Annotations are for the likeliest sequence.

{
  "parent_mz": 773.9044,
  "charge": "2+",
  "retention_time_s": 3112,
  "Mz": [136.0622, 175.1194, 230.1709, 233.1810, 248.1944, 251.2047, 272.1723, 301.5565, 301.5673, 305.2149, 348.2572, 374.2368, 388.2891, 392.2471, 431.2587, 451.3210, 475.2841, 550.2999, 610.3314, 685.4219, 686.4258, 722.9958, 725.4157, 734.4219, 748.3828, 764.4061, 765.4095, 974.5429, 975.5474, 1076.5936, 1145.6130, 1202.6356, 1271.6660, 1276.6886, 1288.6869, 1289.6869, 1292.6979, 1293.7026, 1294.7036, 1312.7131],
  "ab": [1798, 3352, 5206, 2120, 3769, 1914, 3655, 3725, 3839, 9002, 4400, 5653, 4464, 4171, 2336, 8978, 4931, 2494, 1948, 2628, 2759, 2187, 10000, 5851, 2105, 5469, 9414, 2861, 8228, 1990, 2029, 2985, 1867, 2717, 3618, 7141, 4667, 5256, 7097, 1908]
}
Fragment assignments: 175.1194 = y1+, 272.1723 = y2+, 305.2149 = tag ion, 392.2471 = b1+, 475.2841 = b2-H3PO4+, 610.3314 = y6+, 685.4219 = b4-H3PO4+, 764.4061 = y8+, 974.5429 = y10+
Candidate: (tmtpro)-ST(ph)PLPGPPGSPR
Est. probability: 80%
Next best: (tmtpro)-S(ph)TPLPGPPGSPR (prob. 20%)
The peaks do not settle the modification site.
Source protein: Serine/threonine-protein kinase BRSK1 (Brsk1, Q5RJI5); Position in protein: 499-510; Protein's organism: Mus musculus; Precursor neutral mass: 1545.794 Da

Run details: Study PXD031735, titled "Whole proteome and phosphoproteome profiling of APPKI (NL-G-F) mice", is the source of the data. Taxonomy: Mus musculus. Recorded for this sample: material: brain. Peptides were produced with trypsin as the protease. The spectra come from Q Exactive HF, and fragmentation was by HCD.